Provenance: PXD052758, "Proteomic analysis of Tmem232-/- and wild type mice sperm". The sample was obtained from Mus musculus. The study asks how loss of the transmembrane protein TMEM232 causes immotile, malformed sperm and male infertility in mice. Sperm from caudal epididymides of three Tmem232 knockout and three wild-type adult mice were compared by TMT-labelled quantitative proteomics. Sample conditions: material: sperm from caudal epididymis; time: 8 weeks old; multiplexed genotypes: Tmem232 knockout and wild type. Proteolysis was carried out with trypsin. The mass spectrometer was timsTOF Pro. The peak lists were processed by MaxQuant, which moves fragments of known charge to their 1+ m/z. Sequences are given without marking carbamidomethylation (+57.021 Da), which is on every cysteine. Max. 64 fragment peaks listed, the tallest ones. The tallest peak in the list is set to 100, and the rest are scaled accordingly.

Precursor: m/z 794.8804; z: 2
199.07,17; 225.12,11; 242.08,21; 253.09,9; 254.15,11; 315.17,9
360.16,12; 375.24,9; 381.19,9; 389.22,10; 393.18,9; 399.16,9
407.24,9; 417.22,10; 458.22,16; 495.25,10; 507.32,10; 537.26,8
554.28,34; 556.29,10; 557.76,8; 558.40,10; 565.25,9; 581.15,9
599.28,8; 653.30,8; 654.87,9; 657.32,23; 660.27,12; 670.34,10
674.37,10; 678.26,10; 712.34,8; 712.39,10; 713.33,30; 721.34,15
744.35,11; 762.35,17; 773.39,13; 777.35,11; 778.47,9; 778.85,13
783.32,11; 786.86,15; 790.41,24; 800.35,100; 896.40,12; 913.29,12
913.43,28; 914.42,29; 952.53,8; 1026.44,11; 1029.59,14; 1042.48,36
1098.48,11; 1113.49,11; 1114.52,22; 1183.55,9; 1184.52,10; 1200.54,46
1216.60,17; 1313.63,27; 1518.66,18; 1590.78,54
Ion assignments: 417.22: y3 +QNR, 554.28: y4 +H, 800.35: y6 +MD, 913.43: y7 +I, 1042.48: y8 +E, 1113.49: y9 +A, 1200.54: y10 +S, 1313.63: y11 +L, 657.32: y11²⁺, 721.34: y12²⁺ +Q, 389.22: b3 +FQL, 537.26: y4-NH3, 783.32: y6-NH3, 896.40: y7-NH3, 712.34: y12-H2O²⁺, 360.16: internal IMD
Call: FQLSAEIMDHQNR
P(correct): 0.99
Mods: none; Formula: C67H105N21O22S; Monoisotopic mass: 1587.7464 Da; Precursor error: -0.1 ppm; Share of listed intensity explained: 38%; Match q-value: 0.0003; Protein match: FYVE and coiled-coil domain-containing protein 1 (Fyco1, Q8VDC1); Species: Mus musculus; Observed mass: 1587.746 Da